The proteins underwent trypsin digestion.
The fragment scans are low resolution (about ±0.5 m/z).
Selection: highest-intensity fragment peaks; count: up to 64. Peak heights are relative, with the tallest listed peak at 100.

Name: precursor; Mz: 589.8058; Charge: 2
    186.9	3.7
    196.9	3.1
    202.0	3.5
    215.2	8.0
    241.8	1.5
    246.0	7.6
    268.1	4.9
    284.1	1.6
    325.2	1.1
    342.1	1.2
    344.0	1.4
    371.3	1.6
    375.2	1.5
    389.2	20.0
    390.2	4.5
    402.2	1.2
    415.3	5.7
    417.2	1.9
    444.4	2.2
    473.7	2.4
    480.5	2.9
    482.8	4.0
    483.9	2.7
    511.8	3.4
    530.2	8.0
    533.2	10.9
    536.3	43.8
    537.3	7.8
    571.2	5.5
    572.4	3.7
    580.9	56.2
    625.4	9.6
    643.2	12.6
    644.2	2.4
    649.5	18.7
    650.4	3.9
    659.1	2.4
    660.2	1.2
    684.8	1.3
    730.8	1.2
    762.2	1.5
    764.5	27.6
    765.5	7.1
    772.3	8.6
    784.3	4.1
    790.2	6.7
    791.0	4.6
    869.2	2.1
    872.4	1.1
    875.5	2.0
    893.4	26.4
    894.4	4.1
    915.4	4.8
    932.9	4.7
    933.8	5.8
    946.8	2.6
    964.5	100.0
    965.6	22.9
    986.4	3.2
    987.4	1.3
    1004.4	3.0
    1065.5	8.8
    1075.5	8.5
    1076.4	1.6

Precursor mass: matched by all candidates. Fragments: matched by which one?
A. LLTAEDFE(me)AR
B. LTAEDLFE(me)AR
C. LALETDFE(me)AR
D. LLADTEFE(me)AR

Best fit: B

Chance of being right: 90%
Ion assignments:
215.2: b2
246.0: y2
268.1: b3-H2O
389.2: y3
390.2: y3 13C
415.3: b4
482.8: y8++
530.2: b5
533.2: y9++
536.3: y4
537.3: y4 13C
580.9: precursor-H2O++
625.4: b6-H2O
649.5: y5
650.4: y5 13C
764.5: y6
765.5: y6 13C
772.3: b7-H2O
893.4: y7
894.4: y7 13C
915.4: b8-H2O
964.5: y8
965.6: y8 13C
986.4: b9-H2O
987.4: b9-H2O 13C
1065.5: y9